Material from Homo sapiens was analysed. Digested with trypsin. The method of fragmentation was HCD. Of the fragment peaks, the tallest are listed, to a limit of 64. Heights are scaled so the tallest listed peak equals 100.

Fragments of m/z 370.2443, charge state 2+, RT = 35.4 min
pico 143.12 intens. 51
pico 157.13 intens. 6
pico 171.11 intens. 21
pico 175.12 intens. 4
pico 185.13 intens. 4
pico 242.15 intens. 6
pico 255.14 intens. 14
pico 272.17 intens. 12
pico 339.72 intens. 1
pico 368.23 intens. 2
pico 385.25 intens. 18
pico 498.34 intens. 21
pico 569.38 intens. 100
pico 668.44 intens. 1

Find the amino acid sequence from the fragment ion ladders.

Taking the precursor at m/z 370.2443 with its charge of 2+, we get a neutral mass of 738.474 Da.

y ions, from the C-terminus, starting at water plus a proton (19.018):
y1 175.12: +156.10 = R
y2 272.17: +97.05 = P
y3 385.25: +113.08 = L/I
y4 498.34: +113.09 = L/I
y5 569.38: +71.04 = A
y6 668.44: +99.06 = V
Interval from the last y ion to the full peptide (MH+): 71.04 = A

We read the b series from the N-terminus, starting from a proton (1.007):
b2 171.11: +170.10 = possibly A + V, or G + L/I (order not shown)
b3 242.15: +71.04 = A

Spectrum assigned to AVAIIPR (calc. 738.475 Da). Note that the steps do not separate L from I.

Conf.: 0.99
Fragment annotation: 143.12 a2 | 157.13 internal AI-28 | 171.11 b2 | 175.12 y1 | 185.13 internal AI | 242.15 b3 | 255.14 y2-17 | 272.17 y2 | 368.23 y3-17 | 385.25 y3 | 498.34 y4 | 569.38 y5 | 668.44 y6